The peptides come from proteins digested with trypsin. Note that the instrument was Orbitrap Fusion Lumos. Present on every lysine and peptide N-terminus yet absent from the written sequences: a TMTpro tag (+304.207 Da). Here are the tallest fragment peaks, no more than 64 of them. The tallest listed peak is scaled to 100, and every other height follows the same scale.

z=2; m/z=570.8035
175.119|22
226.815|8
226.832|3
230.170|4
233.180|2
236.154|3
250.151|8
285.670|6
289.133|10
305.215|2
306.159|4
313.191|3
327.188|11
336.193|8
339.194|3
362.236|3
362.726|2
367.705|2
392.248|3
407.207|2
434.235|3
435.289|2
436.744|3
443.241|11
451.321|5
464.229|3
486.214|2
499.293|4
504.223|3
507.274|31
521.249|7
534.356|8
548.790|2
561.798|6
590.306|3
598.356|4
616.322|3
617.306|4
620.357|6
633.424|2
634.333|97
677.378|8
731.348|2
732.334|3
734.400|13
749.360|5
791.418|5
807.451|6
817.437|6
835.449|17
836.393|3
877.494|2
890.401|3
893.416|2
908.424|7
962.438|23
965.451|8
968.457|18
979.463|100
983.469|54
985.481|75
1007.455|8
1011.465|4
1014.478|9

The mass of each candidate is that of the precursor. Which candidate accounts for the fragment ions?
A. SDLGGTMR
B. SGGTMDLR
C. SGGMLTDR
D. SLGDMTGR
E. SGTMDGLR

Answer: A

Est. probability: 99%
Annotated peaks:
- y1, 175.119
- y2, 306.159
- y3, 407.207
- y4, 464.229
- y5, 521.249
- y6, 634.333
- y7, 749.360
- b1, 392.248
- b2, 507.274
- b3, 620.357
- b4, 677.378
- b5, 734.400
- b6, 835.449
- y2-17, 289.133
- y5-17, 504.223
- y6-18, 616.322
- y6-17, 617.306
- y7-18, 731.348
- y7-17, 732.334
- b6-18, 817.437
- a6, 807.451
- p-18^2+, 561.798
- tag ion, 305.215